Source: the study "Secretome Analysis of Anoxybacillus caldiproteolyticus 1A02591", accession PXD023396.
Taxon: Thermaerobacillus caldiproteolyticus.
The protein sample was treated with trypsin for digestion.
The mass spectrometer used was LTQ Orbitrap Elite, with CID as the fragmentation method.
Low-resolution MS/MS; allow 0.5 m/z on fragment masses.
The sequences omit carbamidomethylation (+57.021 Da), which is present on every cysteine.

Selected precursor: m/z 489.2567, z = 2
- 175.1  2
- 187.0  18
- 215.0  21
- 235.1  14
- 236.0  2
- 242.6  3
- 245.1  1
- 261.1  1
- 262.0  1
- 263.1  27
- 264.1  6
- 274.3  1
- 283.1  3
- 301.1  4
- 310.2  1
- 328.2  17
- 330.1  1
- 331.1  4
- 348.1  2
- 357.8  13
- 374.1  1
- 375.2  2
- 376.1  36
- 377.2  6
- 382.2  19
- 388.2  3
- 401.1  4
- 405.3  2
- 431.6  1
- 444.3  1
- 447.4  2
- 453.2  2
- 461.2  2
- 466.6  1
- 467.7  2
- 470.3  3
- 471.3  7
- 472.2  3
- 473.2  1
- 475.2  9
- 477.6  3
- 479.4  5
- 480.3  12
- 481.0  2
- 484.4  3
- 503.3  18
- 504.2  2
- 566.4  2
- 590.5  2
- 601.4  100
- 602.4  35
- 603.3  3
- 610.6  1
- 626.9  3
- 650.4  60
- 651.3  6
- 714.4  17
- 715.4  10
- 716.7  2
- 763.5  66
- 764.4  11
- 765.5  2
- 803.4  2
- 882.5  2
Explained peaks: y1 +R (175.1) | y3 +NV (388.2) | y4 +D (503.3) | y5 +F (650.4) | y6 +L (763.5) | y6++ (382.2) | b2 +DV (215.0) | b3 +L (328.2) | b4 +F (475.2) | b7 +DNV (803.4) | a2 (187.0) | parent-H2O++ (480.3) | y4 13C (504.2) | y5 13C (651.3) | y6 13C (764.4)
Best hit: DVLFDNVR 99%
Chemical formula: C43H68N12O14
Calculated monoisotopic mass: 976.4978 Da
Mass error: +1.1 ppm
Bond coverage: 5 of 7
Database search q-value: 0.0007
From protein: DUF4397 domain-containing protein (HNR31_003279, A0A7W0C0X8)
Location: 182-189
Measured neutral mass: 976.499 Da
Order not fixed by the main ion series: D1-V2, N6-V7